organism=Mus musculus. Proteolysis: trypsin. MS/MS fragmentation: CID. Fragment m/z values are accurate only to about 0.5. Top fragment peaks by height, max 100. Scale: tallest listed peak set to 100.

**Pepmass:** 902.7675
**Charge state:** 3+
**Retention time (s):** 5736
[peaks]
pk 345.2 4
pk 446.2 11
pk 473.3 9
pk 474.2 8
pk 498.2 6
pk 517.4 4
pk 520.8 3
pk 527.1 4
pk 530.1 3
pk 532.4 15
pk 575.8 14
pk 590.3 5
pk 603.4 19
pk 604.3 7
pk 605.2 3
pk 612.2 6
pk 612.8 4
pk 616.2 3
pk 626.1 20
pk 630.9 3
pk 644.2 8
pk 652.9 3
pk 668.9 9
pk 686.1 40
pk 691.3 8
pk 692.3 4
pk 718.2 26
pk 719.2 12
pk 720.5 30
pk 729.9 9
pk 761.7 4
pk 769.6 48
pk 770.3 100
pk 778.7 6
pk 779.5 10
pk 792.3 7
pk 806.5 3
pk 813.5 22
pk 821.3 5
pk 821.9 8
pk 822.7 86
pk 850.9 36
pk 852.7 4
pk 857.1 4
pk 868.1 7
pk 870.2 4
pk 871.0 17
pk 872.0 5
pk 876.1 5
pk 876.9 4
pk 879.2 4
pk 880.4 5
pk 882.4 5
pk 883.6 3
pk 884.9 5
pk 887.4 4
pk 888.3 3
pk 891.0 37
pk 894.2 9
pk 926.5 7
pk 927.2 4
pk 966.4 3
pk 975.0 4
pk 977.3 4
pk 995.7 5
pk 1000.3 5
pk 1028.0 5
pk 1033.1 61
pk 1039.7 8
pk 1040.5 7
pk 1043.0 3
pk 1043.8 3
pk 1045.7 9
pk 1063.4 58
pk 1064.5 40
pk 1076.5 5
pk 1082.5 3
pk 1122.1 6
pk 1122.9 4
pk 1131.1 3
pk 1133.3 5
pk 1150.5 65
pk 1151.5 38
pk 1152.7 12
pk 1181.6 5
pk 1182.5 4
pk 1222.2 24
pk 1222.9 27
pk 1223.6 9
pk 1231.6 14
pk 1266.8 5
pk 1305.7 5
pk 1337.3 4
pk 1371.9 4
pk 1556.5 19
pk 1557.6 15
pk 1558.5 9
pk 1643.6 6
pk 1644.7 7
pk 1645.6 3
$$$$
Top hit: (+229.16)-DMNQPSSSFFSVSPSSTSSATVAR
Reliability: 99%
Monoisotopic mass: 2705.2806 Da
Error: +0.0 ppm
Cleavages seen: 12 of 23
Species: Mus musculus
Order taken from the database: D1-N3, P5-S8, S11-V12, T21-R24
Fragment assignments:
* 446.2 = y4
* 517.4 = y5
* 691.3 = y7
* 792.3 = y8
* 966.4 = y10
* 1063.4 = y11
* 532.4 = y11(2+)
* 1150.5 = y12
* 575.8 = y12(2+)
* 668.9 = y14(2+)
* 590.3 = b3
* 718.2 = b4
* 1076.5 = b8
* 1223.6 = b9
* 1556.5 = b12
* 1643.6 = b13
* 822.7 = b13(2+)
* 871.0 = b14(2+)
* 1131.1 = b20(2+)
* 813.5 = b13-H2O(2+)
* 1222.2 = b22-H2O(2+)
* 692.3 = y7 13C
* 719.2 = b4 13C
* 1064.5 = y11 13C
* 1151.5 = y12 13C
* 1557.6 = b12 13C
* 1644.7 = b13 13C